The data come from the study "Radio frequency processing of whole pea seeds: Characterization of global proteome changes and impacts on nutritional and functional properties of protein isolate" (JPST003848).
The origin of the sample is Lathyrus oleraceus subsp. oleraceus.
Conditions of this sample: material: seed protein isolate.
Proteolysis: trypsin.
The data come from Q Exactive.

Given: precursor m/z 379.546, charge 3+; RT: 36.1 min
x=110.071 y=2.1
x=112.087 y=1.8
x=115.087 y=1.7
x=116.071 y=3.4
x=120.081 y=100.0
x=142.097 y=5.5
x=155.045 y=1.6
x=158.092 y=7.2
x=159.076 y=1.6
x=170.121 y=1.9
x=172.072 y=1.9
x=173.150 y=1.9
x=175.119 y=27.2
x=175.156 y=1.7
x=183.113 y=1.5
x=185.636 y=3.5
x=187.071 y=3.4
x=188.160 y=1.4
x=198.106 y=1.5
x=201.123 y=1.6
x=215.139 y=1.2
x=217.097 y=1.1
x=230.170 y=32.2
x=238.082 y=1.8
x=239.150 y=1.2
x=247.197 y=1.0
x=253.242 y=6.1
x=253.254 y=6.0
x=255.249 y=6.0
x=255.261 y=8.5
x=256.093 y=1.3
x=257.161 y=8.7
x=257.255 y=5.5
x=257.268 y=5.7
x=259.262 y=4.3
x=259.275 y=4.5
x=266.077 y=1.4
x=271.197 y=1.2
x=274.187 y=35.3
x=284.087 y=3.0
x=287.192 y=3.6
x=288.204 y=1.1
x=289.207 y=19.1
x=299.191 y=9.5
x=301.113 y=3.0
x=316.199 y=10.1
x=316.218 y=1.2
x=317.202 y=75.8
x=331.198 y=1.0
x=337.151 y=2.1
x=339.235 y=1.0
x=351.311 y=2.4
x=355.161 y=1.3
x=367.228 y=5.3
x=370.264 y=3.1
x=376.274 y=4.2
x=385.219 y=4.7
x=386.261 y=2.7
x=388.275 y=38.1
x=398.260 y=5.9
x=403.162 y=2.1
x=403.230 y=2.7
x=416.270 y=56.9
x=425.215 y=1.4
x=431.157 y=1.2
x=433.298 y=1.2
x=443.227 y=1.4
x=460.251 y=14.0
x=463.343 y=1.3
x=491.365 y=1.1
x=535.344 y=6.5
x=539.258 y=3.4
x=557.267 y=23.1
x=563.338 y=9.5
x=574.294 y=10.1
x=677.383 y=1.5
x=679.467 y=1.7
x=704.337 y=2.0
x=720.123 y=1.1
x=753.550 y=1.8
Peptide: [TMT6plex]-SVFNGEVR
Confidence: high, 99%
Alternative assignments: none
Molecular formula: C47[13C]4H82N13[15N]O15
Backbone bonds with an ion: 7 of 7
Species: Pisum sativum
Residues the ladder does not order: none
Assignments:
112.087 immonium R-NH3
120.081 immonium F
158.092 y1-NH3
159.076 internal GE-CO
172.072 internal NG
175.119 y1
187.071 internal GE
230.170 intact tag
257.161 y2-NH3
274.187 y2
289.207 a1
301.113 internal NGE
317.202 b1
385.219 y3-H2O
388.275 a2
398.260 b2-H2O
403.230 y3
416.270 b2
443.227 y4-NH3
460.251 y4
535.344 a3
557.267 y5-NH3
563.338 b3
574.294 y5
677.383 b4
704.337 y6-NH3